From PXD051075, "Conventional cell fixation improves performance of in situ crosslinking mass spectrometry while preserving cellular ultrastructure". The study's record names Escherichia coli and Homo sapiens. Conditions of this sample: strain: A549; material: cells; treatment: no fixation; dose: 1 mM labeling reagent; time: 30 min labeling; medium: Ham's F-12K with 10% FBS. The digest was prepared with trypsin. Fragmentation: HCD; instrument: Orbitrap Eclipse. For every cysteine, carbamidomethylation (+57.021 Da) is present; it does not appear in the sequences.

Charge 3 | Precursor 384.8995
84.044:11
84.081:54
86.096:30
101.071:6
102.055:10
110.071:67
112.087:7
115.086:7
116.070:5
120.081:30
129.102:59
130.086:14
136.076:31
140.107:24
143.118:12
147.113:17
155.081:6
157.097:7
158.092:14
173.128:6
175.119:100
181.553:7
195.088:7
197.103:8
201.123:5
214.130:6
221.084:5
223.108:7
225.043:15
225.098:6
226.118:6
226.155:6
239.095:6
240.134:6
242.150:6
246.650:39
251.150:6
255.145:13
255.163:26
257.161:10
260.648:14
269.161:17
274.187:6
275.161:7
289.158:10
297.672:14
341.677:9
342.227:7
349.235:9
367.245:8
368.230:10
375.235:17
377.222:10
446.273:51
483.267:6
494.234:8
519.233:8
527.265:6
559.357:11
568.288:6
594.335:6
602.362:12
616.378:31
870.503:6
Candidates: {"KK[Propionyl]SHGLATVR": 0.80, "K[Propionyl]KSHGLATVR": 0.05}
Species: Homo sapiens
Measured neutral mass: 1151.677 Da
Peak annotations for the leading candidate: Imm-K-NH3 84.08; Imm-L/I 86.10; Imm-H 110.07; Imm-R-NH3 112.09; y_1-NH3 158.09; internal TV-CO 173.13; y_1 175.12; internal HG 195.09; internal SH-CO 197.10; internal TV 201.12; internal SH 225.10; internal GLA 242.15; y_2-NH3 257.16; b_4-NH3++ 260.65; b_4++ 269.16; y_2 274.19; b_5-NH3++ 289.16; b_5++ 297.67; y_3 375.24; y_7++ 377.22; y_4 446.27; y_5 559.36; b_5 594.34; y_6 616.38